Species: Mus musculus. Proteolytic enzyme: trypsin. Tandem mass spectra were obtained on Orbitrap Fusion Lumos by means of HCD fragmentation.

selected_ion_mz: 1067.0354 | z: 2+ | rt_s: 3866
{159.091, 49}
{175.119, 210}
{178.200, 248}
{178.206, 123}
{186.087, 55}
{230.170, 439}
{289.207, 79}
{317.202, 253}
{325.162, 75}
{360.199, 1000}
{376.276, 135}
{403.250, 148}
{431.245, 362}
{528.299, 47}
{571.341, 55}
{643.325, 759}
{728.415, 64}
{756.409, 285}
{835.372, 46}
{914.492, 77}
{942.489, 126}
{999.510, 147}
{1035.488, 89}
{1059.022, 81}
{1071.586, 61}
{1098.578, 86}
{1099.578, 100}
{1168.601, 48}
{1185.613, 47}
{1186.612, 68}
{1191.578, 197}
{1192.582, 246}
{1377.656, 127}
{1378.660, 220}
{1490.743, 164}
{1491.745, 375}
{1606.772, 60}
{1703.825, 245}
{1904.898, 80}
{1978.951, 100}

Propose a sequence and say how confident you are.
- (tmt)-SNPDLWGVSLC(cam)TVDGQR 0.99

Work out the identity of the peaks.
imm. W	159.091
y1	175.119
int GQ	186.087
intact tag	230.170
a1	289.207
b1	317.202
y3	360.199
a2	403.250
b2	431.245
b3	528.299
b4	643.325
a5	728.415
b5	756.409
y7	835.372
a6	914.492
b6	942.489
b7	999.510
y9	1035.488
b8	1098.578
b8 isotope	1099.578
b9	1185.613
b9 isotope	1186.612
y11	1191.578
y11 isotope	1192.582
y12	1377.656
y13	1490.743

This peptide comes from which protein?
Glutaminase liver isoform, mitochondrial (Gls2, Q571F8), residues 189 to 205.

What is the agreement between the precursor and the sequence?
Using the theoretical m/z of 1067.0334, one obtains an error of +1.8 ppm.

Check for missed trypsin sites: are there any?
Zero missed sites.

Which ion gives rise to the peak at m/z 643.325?
At m/z 643.325 the ion is b4, which denotes the first 4 residues (SNPD), charge 1+.